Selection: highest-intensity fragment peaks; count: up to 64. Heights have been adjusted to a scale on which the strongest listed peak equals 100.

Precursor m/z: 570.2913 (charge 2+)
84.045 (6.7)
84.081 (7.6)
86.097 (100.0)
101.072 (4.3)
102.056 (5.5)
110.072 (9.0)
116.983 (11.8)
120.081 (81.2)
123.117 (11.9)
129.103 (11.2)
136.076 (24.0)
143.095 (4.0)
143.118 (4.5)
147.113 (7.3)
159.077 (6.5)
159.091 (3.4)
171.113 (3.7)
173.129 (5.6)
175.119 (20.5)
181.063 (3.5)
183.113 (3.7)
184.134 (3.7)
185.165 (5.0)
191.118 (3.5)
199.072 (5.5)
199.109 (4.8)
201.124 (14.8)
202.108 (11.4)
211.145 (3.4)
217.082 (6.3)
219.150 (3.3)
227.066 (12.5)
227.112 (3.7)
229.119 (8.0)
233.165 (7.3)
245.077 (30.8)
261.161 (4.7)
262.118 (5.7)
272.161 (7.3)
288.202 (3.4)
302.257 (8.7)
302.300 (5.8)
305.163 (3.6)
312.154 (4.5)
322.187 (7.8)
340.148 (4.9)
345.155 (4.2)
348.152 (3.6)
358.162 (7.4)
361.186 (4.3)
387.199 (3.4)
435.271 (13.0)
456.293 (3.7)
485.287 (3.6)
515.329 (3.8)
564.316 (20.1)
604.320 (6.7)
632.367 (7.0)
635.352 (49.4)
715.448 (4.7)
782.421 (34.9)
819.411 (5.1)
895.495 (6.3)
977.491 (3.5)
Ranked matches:
#1 EDLFAEIFR | 0.99
Monoisotopic mass: 1138.5659 Da
Error: +1.9 ppm
Explained intensity: 63%
Backbone bonds with an ion: 7 of 8
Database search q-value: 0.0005
Stretches of unproven order: E1-D2
Peak identities: y1 = 175.119, y2 = 322.187, y3 = 435.271, y4 = 564.316, y5 = 635.352, y6 = 782.421, b2 = 245.077, b3 = 358.162, y2-NH3 = 305.163, b2-H2O = 227.066, b3-H2O = 340.148, a1 = 102.056, a2 = 217.082, int(DL-CO) = 201.124, int(DL) = 229.119, int(LF-CO) = 233.165, int(LF) = 261.161, immonium E-H2O = 84.045, immonium L/I = 86.097, immonium F = 120.081

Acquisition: The digest was prepared with trypsin. Acquired on Q Exactive HF-X with HCD.